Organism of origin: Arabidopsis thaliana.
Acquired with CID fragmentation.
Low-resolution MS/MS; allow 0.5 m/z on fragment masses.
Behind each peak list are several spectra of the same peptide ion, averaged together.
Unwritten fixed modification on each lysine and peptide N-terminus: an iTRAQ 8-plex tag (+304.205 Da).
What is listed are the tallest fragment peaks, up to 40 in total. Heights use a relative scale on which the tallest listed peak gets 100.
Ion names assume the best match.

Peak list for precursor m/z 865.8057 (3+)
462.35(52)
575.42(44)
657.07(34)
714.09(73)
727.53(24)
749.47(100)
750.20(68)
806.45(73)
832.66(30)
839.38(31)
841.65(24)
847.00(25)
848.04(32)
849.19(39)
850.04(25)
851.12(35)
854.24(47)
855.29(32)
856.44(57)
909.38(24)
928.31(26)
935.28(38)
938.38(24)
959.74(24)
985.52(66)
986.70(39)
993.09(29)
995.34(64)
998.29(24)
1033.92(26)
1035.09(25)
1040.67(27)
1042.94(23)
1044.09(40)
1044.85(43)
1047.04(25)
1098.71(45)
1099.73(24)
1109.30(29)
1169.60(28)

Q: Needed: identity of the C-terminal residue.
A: Arginine, symbol R.

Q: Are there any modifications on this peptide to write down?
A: No, nothing to report.

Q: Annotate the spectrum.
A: 727.53 -> y6, 856.44 -> y7, 985.52 -> y8, 1098.71 -> y9, 1169.60 -> y10, 462.35 -> b3(2+), 575.42 -> b5(2+), 657.07 -> b6(2+), 714.09 -> b7(2+), 749.47 -> b8(2+), 806.45 -> b9(2+), 935.28 -> b11(2+), 986.70 -> y8 M+1, 1099.73 -> y9 M+1

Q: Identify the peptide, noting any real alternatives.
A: KADLLYNAIEESNGFFR [0.99]

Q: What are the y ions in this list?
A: y6, y7, y8, y9 and y10.

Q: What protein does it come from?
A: Phosphoserine aminotransferase 1, chloroplastic (PSAT1, Q96255), residues 339 to 355.